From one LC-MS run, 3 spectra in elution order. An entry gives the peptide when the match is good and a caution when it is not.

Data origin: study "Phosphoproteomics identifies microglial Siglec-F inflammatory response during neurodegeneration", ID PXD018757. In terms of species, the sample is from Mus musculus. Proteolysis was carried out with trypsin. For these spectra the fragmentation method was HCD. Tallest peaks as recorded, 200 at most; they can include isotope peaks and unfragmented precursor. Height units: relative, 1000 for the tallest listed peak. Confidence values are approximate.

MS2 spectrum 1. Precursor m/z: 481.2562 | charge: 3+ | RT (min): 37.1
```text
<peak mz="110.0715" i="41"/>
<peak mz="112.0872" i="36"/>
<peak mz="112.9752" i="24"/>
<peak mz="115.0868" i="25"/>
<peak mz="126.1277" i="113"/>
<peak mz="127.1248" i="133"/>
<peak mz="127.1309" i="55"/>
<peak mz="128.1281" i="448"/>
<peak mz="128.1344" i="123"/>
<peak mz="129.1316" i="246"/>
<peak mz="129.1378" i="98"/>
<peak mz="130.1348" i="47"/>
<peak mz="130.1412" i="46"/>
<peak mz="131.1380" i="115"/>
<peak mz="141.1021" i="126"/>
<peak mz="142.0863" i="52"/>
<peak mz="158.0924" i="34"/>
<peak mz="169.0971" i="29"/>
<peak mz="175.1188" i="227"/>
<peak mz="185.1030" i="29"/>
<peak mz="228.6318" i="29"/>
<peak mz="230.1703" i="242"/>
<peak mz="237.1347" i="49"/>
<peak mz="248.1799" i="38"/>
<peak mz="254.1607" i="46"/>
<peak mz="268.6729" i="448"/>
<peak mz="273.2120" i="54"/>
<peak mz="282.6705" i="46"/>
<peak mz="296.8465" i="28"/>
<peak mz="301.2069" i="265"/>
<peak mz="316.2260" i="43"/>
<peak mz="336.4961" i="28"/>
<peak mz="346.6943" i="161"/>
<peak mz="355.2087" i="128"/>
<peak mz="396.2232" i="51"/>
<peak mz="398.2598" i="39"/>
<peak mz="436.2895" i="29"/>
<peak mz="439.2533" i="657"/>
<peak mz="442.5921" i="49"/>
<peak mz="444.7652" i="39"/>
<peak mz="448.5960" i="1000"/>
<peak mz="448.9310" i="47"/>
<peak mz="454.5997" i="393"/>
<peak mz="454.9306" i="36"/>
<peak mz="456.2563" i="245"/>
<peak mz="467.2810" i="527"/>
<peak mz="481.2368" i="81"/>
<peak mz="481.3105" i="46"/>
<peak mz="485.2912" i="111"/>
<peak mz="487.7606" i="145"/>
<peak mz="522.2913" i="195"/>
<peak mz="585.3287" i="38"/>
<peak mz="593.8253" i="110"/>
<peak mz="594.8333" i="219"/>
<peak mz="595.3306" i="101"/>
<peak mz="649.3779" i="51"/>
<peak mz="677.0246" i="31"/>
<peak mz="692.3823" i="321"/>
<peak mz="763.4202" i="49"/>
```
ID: [+229.1629]-APS[+79.9663]PAPRPPSR
Certainty: 99%
Lower-ranked matches: n/a
Modified residues: a TMT 6/10/11-plex tag on the N-terminus and phosphorylation on S3
Precursor error: +1.8 ppm
Order taken from the database: P4-A5, P6-R7, P8-S10
Peaks accounted for:
  112.0872 immonium R-NH3
  126.1277 reporter ion
  127.1248 reporter ion
  127.1309 reporter ion
  128.1281 reporter ion
  128.1344 reporter ion
  129.1316 reporter ion
  129.1378 reporter ion
  130.1348 reporter ion
  130.1412 reporter ion
  131.1380 reporter ion
  141.1021 internal PA-CO
  158.0924 y(1)-NH3
  169.0971 internal PA
  175.1188 y(1)
  228.6318 y(4) 2+
  230.1703 whole tag
  254.1607 internal PR
  273.2120 a(1)
  301.2069 b(1)
  346.6943 y(6)-NH3 2+
  355.2087 y(6) 2+
  398.2598 b(2)
  439.2533 y(8) 2+
  444.7652 b(7)-H3PO4 2+
  448.5960 parent-H3PO4 3+
  448.9310 parent-H3PO4 3+ isotope
  456.2563 y(4)
  467.2810 b(3)-H3PO4
  522.2913 y(10)-H3PO4 2+
  585.3287 b(10)-H3PO4 2+
  692.3823 y(6)-NH3
  763.4202 y(7)-NH3

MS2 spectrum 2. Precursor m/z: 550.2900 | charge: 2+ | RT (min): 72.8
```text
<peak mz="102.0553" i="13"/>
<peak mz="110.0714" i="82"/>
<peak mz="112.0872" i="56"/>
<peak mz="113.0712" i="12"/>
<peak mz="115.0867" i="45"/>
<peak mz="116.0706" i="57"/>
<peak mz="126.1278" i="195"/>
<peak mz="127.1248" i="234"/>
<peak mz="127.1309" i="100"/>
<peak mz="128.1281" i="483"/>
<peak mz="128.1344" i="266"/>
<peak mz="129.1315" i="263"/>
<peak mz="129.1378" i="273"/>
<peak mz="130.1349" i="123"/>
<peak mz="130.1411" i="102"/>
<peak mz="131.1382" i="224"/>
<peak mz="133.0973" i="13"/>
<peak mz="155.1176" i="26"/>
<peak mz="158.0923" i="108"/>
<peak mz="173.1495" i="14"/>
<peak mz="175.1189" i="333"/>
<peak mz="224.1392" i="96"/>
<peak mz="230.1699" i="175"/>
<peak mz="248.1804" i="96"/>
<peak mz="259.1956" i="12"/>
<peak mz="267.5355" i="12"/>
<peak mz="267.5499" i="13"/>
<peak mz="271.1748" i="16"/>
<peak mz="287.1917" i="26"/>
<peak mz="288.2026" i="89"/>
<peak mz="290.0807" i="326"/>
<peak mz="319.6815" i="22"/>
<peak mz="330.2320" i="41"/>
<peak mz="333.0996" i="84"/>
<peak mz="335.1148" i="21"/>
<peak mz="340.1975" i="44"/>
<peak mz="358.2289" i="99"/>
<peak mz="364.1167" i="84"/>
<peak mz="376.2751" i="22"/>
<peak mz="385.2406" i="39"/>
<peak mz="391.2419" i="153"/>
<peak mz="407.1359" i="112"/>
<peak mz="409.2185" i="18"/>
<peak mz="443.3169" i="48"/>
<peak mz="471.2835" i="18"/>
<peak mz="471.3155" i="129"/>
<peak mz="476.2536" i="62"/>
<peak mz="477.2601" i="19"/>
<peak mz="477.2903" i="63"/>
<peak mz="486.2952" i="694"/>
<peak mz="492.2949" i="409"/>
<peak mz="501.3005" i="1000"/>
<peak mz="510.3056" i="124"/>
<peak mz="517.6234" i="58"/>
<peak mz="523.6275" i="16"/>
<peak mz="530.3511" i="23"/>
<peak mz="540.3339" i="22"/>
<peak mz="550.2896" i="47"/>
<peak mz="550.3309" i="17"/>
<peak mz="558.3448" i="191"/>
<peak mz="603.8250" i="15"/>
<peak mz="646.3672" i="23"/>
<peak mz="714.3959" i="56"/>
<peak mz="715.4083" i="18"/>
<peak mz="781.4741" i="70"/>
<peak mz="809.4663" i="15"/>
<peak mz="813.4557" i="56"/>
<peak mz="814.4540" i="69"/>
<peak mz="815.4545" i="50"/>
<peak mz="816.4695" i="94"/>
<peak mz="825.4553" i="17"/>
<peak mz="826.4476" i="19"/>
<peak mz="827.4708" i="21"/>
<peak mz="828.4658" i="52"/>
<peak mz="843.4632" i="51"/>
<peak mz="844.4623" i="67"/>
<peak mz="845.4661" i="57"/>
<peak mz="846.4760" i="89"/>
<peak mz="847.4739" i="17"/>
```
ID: [+229.1629]-GALSSS[+79.9663]LR
Certainty: 70%
Lower-ranked matches: [+229.1629]-GALSS[+79.9663]SLR (25%)
These differ only in where the modification sits.
Peaks accounted for, taking the likeliest candidate:
  112.0872 immonium R-NH3
  126.1278 reporter ion
  127.1248 reporter ion
  127.1309 reporter ion
  128.1281 reporter ion
  128.1344 reporter ion
  129.1315 reporter ion
  129.1378 reporter ion
  130.1349 reporter ion
  130.1411 reporter ion
  131.1382 reporter ion
  158.0923 y(1)-NH3
  175.1189 y(1)
  230.1699 whole tag
  259.1956 a(1)
  271.1748 y(2)-NH3
  287.1917 b(1)
  288.2026 y(2)
  330.2320 a(2)
  358.2289 b(2)
  443.3169 a(3)
  471.3155 b(3)
  501.3005 parent-H3PO4 2+
  530.3511 a(4)
  540.3339 b(4)-H2O
  550.2896 parent 2+
  558.3448 b(4)
  714.3959 b(6)-H3PO4
  715.4083 y(7)-H3PO4

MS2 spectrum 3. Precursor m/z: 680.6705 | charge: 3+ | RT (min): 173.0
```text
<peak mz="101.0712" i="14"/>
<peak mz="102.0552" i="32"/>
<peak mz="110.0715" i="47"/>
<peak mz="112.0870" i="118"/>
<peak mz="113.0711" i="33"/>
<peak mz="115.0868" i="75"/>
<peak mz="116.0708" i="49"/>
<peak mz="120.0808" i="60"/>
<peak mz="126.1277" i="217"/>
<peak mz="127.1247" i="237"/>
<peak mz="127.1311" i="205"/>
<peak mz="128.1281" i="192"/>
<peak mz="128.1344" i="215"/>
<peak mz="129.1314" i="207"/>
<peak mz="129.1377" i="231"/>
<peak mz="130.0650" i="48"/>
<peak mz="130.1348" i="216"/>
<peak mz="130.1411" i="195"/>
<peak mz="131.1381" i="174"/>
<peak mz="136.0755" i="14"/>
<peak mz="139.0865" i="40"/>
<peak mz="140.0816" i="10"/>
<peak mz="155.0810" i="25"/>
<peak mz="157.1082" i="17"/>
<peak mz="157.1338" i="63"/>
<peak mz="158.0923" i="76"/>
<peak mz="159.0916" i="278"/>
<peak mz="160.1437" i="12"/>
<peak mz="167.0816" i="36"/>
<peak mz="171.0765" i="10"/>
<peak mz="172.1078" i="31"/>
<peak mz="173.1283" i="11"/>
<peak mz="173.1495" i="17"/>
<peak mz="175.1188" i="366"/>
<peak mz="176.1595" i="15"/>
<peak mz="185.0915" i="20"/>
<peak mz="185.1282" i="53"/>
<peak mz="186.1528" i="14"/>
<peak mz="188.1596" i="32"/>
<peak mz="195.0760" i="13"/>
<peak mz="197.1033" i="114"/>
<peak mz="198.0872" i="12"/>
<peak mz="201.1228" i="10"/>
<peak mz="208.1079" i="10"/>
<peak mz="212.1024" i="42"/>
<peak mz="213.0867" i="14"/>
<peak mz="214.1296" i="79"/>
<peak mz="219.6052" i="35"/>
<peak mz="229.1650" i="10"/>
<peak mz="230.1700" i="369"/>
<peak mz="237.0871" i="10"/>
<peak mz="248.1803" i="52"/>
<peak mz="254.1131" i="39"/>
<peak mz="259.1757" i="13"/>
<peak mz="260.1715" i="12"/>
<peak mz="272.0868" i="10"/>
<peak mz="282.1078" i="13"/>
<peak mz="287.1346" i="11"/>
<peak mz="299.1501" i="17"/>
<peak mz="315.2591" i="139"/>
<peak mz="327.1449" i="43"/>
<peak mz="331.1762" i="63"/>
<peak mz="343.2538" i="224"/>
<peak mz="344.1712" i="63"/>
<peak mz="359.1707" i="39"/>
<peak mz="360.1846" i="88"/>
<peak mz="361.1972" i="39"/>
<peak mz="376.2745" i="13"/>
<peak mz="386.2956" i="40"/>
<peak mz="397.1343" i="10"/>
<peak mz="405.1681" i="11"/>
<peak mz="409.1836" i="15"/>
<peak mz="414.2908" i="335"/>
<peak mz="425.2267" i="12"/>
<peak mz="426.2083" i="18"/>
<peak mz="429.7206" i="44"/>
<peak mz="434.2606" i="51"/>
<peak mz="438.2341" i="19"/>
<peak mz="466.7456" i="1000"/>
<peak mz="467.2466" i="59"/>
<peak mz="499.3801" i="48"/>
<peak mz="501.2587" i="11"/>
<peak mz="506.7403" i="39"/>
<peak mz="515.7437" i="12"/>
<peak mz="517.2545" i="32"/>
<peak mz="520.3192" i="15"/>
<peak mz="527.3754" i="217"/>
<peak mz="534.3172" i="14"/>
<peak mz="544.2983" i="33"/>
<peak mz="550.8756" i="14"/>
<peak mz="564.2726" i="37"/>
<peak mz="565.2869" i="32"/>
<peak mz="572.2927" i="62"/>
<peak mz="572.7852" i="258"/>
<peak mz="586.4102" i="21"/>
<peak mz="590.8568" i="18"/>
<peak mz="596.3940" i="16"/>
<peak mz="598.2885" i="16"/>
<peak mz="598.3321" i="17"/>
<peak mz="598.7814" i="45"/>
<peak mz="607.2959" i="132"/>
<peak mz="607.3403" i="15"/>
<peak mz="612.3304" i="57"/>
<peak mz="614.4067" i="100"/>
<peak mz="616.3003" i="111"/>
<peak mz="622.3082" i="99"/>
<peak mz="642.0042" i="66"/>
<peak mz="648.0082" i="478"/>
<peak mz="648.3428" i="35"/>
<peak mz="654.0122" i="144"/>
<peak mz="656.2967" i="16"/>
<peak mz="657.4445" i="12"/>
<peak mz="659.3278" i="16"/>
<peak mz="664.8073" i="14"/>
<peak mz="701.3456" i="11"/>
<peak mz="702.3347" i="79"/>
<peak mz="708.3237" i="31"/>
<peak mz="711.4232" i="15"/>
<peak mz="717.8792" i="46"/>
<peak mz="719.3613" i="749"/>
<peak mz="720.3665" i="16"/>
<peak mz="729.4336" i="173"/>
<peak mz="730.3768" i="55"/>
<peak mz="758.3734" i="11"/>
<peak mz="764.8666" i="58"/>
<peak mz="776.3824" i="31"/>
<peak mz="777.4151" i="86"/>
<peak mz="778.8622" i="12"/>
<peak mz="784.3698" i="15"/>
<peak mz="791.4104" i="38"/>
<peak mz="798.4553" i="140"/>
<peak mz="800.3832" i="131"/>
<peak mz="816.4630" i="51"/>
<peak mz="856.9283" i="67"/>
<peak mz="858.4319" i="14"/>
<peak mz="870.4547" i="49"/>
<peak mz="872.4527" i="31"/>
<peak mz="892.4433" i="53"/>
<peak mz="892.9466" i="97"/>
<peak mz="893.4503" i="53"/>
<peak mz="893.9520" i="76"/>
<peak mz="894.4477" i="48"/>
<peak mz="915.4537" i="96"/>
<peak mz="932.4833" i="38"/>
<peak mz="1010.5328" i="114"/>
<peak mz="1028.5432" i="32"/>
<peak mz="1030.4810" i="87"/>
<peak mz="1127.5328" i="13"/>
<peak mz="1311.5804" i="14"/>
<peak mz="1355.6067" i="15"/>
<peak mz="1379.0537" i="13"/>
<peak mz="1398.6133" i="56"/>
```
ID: [+229.1629]-LALSDS[+79.9663]PDGRPGGFWR
Certainty: 99%
Lower-ranked matches: n/a
Modified residues: a TMT 6/10/11-plex tag on the N-terminus and phosphorylation on S6
Precursor error: +3.3 ppm
Order taken from the database: P7-D8, G13-F14
Peaks accounted for:
  112.0870 immonium R-NH3
  120.0808 immonium F
  126.1277 reporter ion
  127.1247 reporter ion
  127.1311 reporter ion
  128.1281 reporter ion
  128.1344 reporter ion
  129.1314 reporter ion
  129.1377 reporter ion
  130.1348 reporter ion
  130.1411 reporter ion
  131.1381 reporter ion
  155.0810 internal PG
  157.1082 y(1)-H2O
  157.1338 internal AL-CO
  158.0923 y(1)-NH3
  159.0916 immonium W
  173.1283 internal LS-CO
  175.1188 y(1)
  185.0915 internal PD-CO
  185.1282 internal AL
  201.1228 internal LS
  212.1024 internal PGG
  213.0867 internal PD
  214.1296 internal GR
  230.1700 whole tag
  315.2591 a(1)
  343.2538 b(1)
  344.1712 y(2)-NH3
  359.1707 internal PGGF
  360.1846 y(6) 2+
  361.1972 y(2)
  386.2956 a(2)
  414.2908 b(2)
  426.2083 internal PDGR
  429.7206 y(7)-NH3 2+
  438.2341 y(7) 2+
  466.7456 y(8) 2+
  467.2466 y(8) 2+ isotope
  499.3801 a(3)
  515.7437 y(9)-NH3 2+
  527.3754 b(3)
  564.2726 y(10)-NH3 2+
  565.2869 y(4)
  572.7852 y(10) 2+
  586.4102 a(4)
  596.3940 b(4)-H2O
  607.2959 y(11)-H3PO4 2+
  612.3304 b(10)-H3PO4 2+
  614.4067 b(4)
  622.3082 y(5)
  648.0082 parent-H3PO4 3+
  648.3428 parent-H3PO4 3+ isotope
  664.8073 y(12)-H3PO4 2+
  702.3347 y(6)-NH3
  708.3237 y(13)-H3PO4 2+
  711.4232 b(5)-H2O
  717.8792 b(13)-H3PO4 2+
  719.3613 y(6)
  720.3665 y(6) isotope
  729.4336 b(5)
  764.8666 y(14)-H3PO4 2+
  791.4104 b(14)-H3PO4 2+
  798.4553 b(6)-H3PO4
  800.3832 y(15)-H3PO4 2+
  858.4319 y(7)-NH3
  915.4537 y(8)-NH3
  932.4833 y(8)
  1010.5328 b(8)-H3PO4
  1030.4810 y(9)-NH3
  1127.5328 y(10)-NH3